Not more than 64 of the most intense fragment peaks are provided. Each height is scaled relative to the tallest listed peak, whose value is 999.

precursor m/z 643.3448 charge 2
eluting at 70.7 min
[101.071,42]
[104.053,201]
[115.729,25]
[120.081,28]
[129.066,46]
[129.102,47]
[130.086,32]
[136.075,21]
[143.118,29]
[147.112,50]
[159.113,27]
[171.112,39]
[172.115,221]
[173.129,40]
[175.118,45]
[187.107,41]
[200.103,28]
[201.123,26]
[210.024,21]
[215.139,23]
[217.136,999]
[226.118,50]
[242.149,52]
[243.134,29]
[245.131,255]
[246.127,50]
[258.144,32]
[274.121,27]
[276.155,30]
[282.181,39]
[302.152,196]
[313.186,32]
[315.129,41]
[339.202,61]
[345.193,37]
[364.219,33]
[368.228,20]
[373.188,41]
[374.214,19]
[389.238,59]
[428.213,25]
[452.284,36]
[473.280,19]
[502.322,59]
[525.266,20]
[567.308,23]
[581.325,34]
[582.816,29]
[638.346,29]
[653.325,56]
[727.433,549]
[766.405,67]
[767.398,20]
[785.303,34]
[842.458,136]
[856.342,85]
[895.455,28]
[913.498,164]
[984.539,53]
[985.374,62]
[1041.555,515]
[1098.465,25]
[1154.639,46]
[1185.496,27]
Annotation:
  147.112 y1 +K
  276.155 y2 +E
  389.238 y3 +L
  502.322 y4 +L
  727.433 y6 +PQ
  364.219 y6(2+)
  842.458 y7 +D
  913.498 y8 +A
  984.539 y9 +A
  1041.555 y10 +G
  1154.639 y11 +L
  245.131 b2 +ML
  302.152 b3 +G
  373.188 b4 +A
  129.102 y1-H2O
  130.086 y1-NH3
  258.144 y2-H2O
  217.136 a2
  345.193 a4
  129.066 GA internal
  143.118 LG-CO internal
  171.112 LG internal
  200.103 GAA internal
  215.139 LE-CO internal
  226.118 PQ internal
  242.149 QL internal
  243.134 LE internal
  313.186 LGAA internal
  315.129 GAAD internal
  339.202 PQL internal
  452.284 PQLL internal
  581.325 PQLLE internal
  101.071 immonium Q
  104.053 immonium M
First choice: MLGAADPQLLEK, probability 99%
Formula: C56H96N14O18S | Share of listed intensity explained: 77% | Cleavages seen: 10 of 11 | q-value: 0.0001 | Protein: phosphoribosylaminoimidazole carboxylase (AXG93_2062s1180, A0A176VEU2) | Residues: 639-650 | Organism: Marchantia polymorpha | Observed mass: 1284.675 Da

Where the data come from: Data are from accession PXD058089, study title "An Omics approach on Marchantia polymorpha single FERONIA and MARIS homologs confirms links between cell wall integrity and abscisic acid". The specimen is from Marchantia polymorpha. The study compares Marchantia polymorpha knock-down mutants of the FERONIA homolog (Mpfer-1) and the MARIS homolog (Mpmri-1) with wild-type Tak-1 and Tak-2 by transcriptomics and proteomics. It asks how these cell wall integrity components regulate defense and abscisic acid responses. Recorded for this sample: run type: fraction series; material: thallus with rhizoids; pooled conditions: Tak-1, Tak-2, Mpfer-1, Mpmri-1; extract: strong cation exchange fractionation; fraction: SCX fraction 6. Protein cleavage by trypsin. These are HCD spectra acquired on Q Exactive Plus.